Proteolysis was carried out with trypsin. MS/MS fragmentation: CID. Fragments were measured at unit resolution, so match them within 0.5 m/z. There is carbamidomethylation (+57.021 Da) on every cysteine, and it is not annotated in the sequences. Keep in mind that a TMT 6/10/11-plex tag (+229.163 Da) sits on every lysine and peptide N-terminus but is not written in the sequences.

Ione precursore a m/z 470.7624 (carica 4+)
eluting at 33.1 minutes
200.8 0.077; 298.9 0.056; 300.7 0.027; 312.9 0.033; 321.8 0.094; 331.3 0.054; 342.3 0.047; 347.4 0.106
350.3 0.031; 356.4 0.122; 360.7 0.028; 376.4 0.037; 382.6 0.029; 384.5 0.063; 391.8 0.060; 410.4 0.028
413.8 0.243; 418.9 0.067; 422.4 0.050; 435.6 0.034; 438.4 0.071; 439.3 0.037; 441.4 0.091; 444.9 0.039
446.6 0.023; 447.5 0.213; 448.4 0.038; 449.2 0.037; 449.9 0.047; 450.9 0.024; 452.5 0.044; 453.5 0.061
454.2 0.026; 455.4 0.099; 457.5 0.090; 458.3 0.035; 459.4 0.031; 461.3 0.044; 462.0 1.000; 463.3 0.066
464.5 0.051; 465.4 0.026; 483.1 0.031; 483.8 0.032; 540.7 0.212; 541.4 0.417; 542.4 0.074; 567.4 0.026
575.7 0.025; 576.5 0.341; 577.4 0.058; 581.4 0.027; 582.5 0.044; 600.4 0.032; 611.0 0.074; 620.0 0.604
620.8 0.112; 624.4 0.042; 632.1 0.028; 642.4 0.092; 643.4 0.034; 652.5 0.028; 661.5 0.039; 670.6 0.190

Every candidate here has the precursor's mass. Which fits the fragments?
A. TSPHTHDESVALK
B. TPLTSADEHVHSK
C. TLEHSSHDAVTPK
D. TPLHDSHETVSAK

TPLTSADEHVHSK, option B. A count of matched b and y ions gives 8 for A, 19 for B, 3 for C and 8 for D.

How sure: high, 99%
Ions assigned: b4^2 (321.8), b1 (331.3), y9^3 (413.8), y10^3 (447.5), y2 (463.3), y7^2 (540.7), b3 (541.4), b3+i (542.4), y8^2 (576.5), y3 (600.4), y9^2 (620.0), b4 (642.4), b4+i (643.4), y10^2 (670.6)